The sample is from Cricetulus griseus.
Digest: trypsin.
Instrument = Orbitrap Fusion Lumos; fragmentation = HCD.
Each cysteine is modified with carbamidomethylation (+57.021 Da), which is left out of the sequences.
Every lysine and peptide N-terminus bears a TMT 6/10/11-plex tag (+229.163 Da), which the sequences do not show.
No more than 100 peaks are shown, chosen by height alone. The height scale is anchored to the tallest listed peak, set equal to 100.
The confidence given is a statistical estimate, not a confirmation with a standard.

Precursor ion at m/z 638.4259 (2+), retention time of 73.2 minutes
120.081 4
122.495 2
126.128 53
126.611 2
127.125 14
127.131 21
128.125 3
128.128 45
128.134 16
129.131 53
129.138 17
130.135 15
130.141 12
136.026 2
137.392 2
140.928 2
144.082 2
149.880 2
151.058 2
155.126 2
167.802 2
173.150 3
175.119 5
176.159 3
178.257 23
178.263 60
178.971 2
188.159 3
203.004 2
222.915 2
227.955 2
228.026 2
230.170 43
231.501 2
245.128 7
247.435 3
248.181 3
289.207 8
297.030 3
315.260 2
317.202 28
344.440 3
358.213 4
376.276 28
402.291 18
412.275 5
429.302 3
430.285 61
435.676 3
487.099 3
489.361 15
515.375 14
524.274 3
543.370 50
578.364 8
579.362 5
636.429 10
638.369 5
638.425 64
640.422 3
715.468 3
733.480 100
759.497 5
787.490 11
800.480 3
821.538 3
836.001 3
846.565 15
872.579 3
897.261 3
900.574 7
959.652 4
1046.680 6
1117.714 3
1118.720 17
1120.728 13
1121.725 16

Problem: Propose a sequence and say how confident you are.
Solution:
- SLLPFLK 99%

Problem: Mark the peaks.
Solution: 733.480 y4 | 638.425 prec++ | 430.285 b2 | 126.128 tag reporter | 129.131 tag reporter | 543.370 b3 | 128.128 tag reporter | 230.170 whole tag | 317.202 b1 | 376.276 y1 | 127.131 tag reporter | 402.291 a2 | 129.138 tag reporter | 128.134 tag reporter | 130.135 tag reporter | 846.565 y5 | 489.361 y2 | 515.375 a3 | 127.125 tag reporter | 130.141 tag reporter | 787.490 b5 | 636.429 y3 | 289.207 a1 | 245.128 int(PF) | 900.574 b6 | 412.275 b2-H2O | 759.497 a5 | 120.081 immonium F | 959.652 y6 | 358.213 int(LPF) | 872.579 a6 | 128.125 tag reporter | 640.422 b4 | 715.468 y4-H2O

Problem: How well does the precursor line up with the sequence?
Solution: theoretical_mz=638.4257; error=+0.4 ppm.

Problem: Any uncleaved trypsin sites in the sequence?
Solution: Count: 0.